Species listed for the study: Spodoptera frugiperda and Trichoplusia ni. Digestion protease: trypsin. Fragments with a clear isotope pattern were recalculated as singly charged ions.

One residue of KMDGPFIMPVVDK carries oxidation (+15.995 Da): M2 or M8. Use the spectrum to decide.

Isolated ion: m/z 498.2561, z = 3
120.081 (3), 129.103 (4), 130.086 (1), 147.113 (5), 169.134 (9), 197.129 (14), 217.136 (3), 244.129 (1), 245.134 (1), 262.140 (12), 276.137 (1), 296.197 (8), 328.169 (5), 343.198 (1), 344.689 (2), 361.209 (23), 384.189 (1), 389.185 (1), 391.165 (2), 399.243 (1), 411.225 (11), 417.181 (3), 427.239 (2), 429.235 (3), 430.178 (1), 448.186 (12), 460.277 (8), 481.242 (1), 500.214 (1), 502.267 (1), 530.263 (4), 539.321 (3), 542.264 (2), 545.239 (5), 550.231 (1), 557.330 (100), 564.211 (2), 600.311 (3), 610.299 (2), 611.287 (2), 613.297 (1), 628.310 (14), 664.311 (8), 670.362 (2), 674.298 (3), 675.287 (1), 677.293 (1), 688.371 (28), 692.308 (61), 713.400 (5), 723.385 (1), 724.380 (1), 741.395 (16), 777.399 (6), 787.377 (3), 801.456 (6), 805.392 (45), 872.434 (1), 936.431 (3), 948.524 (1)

Checked against y6 at 688.371, b6 at 692.308 and b7 at 805.392: M2 fits, no fit for M8. Modified at M2: KM[Oxidation]DGPFIMPVVDK.

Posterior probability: 0.99
What each peak is: y1 = 147.113, y2 = 262.140, y3 = 361.209, y4 = 460.277, y5 = 557.330, y6 = 688.371, y6++ = 344.689, y7 = 801.456, y8 = 948.524, b2 = 276.137, b3 = 391.165, b4 = 448.186, b5 = 545.239, b6 = 692.308, b7 = 805.392, b8 = 936.431, y1-H2O = 129.103, y1-NH3 = 130.086, y2-H2O = 244.129, y3-H2O = 343.198, y5-H2O = 539.321, y6-H2O = 670.362, y11-H2O++ = 600.311, b4-CH4SO = 384.189, b4-H2O = 430.178, b5-CH4SO = 481.242, b6-CH4SO = 628.310, b6-H2O = 674.298, b6-NH3 = 675.287, b7-CH4SO = 741.395, b7-H2O = 787.377, b8-CH4SO = 872.434, a6 = 664.311, a7 = 777.399, internal-PV-CO = 169.134, internal-PV = 197.129, internal-IM-CO = 217.136, internal-IM = 245.134, internal-PVV = 296.197, internal-MPV = 328.169, internal-PVVD = 411.225, internal-DGPF = 417.181, internal-MPVV = 427.239, F immonium = 120.081